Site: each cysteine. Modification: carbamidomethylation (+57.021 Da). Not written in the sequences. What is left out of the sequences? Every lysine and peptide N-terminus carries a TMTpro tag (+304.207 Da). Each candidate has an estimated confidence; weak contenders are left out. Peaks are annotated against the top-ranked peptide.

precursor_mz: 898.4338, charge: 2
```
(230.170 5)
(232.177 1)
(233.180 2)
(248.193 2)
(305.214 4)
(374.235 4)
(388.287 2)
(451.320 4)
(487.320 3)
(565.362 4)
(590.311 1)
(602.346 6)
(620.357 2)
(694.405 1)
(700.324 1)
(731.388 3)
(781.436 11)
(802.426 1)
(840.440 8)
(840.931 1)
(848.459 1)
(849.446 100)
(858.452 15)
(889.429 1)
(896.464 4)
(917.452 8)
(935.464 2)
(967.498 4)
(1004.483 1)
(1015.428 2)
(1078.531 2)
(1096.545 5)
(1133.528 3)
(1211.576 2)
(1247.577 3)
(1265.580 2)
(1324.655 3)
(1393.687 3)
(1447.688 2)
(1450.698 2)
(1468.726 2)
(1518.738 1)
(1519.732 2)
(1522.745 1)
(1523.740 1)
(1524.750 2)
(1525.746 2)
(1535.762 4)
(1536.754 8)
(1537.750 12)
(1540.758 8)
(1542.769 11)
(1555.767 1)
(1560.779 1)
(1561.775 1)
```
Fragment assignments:
451.32: y(1)
565.36: y(2)
694.41: y(3)
781.44: y(4)
896.46: y(5)
967.50: y(6)
1096.55: y(7)
1211.58: y(8)
1324.66: y(9)
700.32: b(3)
1015.43: b(6)
1078.53: y(7)-H2O
487.32: b(2)-H3PO4
602.35: b(3)-H3PO4
731.39: b(4)-H3PO4
802.43: b(5)-H3PO4
917.45: b(6)-H3PO4
1004.48: b(7)-H3PO4
1133.53: b(8)-H3PO4
1247.58: b(9)-H3PO4
849.45: precursor-H3PO4 2+
889.43: precursor-H2O 2+
305.21: tag ion
Sequence: S(ph)LDEADSENK
Match confidence: 0.99
Not ruled out: n/a
Formula: C59[13C]14H121N14[15N]4O31P | Monoisotopic mass: 1794.8534 Da | Cleavages seen: 9 of 9 | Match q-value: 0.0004 | From protein: FYVE, RhoGEF and PH domain-containing protein 6 (FGD6, Q6ZV73) | Protein positions: 1197-1206 | Taxon: Homo sapiens | Neutral mass: 1794.853 Da | Order not fixed by the main ion series: none

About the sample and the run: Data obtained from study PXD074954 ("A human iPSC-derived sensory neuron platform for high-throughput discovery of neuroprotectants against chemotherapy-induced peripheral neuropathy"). Material from Homo sapiens was analysed. The sample: run type: fraction series; extract: Fe-NTA phosphopeptide enrichment; fraction: 17. Protease used: trypsin. Spectra were acquired by HCD fragmentation; the instrument was Orbitrap Ascend.